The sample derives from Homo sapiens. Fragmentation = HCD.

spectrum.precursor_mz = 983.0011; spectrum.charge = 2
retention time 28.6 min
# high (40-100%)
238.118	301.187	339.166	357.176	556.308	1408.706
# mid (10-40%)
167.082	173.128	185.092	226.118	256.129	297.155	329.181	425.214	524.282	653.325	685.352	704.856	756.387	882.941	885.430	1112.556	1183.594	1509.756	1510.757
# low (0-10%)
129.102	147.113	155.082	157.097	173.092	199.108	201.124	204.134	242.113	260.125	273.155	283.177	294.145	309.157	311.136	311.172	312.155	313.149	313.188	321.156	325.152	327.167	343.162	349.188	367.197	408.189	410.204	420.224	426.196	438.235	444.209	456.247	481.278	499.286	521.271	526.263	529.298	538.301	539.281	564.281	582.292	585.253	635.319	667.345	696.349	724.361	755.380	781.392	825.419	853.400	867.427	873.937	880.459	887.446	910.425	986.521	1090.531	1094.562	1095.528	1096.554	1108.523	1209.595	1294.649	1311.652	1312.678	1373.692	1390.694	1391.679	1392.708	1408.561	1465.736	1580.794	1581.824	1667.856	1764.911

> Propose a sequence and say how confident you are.
  SLPSATPQAQVEAEGPTPGK | 0.99

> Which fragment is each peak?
{"y_1-H2O+": 129.10, "y_1+": 147.11, "GP internal": 155.08, "PS-CO internal": 157.10, "PS-H2O internal": 167.08, "AT internal": 173.09, "a_2+": 173.13, "PS internal": 185.09, "TP internal": 199.11, "b_2+": 201.12, "y_2+": 204.13, "PQ internal": 226.12, "PSA-H2O internal": 238.12, "SAT-H2O internal": 242.11, "PSA internal": 256.13, "SAT internal": 260.13, "y_3-H2O+": 283.18, "PQA internal": 297.16, "y_3+": 301.19, "TPQ-H2O internal": 309.16, "TPQ internal": 327.17, "QVE-H2O internal": 339.17, "QVE internal": 357.18, "b_4-H2O+": 367.20, "PQAQ internal": 425.21, "b_5-H2O+": 438.24, "b_5+": 456.25, "y_5-H2O+": 481.28, "y_5+": 499.29, "PQAQV internal": 524.28, "y_6-H2O+": 538.30, "b_6-H2O+": 539.28, "y_6+": 556.31, "PSATPQ internal": 582.29, "PQAQVE internal": 653.33, "y_7-H2O+": 667.35, "y_7+": 685.35, "y_14-NH3++": 696.35, "y_14++": 704.86, "y_15++": 755.38, "y_8+": 756.39, "y_9-H2O+": 867.43, "y_18-H2O++": 873.94, "y_18++": 882.94, "y_9+": 885.43, "y_11-NH3+": 1095.53, "y_11+": 1112.56, "y_12+": 1183.59, "y_13+": 1311.65, "y_14-H2O+": 1390.69, "b_14-H2O+": 1391.68, "y_14+": 1408.71, "y_15+": 1509.76, "y_15+ M+1": 1510.76, "y_16+": 1580.79}

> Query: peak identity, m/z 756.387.
It is y_8+ at m/z 756.387: the last 8 residues (AEGPTPGK), charge 1+.

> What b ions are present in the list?
b2 and b5.

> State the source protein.
Ras-related protein Rab-44 (RAB44, Q7Z6P3), residues 719 to 738.